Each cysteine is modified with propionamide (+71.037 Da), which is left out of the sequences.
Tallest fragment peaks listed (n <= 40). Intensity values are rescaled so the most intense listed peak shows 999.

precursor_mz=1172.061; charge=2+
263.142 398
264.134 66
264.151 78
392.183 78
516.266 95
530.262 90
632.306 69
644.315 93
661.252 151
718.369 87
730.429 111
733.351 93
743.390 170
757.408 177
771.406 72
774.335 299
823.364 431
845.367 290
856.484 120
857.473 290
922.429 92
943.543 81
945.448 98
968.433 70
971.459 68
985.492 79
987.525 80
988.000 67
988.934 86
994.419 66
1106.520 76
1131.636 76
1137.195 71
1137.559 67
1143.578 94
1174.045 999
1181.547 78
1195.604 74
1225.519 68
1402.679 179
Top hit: ISSLDQLVEGESYVCGSIEPF - 90%
Monoisotopic mass: 2342.0988 Da
Organism: Homo sapiens
Observed mass: 2342.107 Da
Stretches of unproven order: I1-D5, E9-Y13, C15-I18, P20-F21
Annotation:
m/z 263.142: y2
m/z 392.183: y3
m/z 516.266: b5
m/z 644.315: b6
m/z 757.408: b7
m/z 823.364: y7
m/z 856.484: b8
m/z 922.429: y8

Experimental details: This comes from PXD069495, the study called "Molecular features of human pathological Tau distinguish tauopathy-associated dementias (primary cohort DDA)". Species of origin: Homo sapiens. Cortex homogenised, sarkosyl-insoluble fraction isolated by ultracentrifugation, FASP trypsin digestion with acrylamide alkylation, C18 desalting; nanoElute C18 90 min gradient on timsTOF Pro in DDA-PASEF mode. Recorded for this sample: material: cerebral cortex; clinical group: Alzheimer disease; extract: sarkosyl-insoluble fraction. The protease here was trypsin. Mass spectrometer: timsTOF Pro.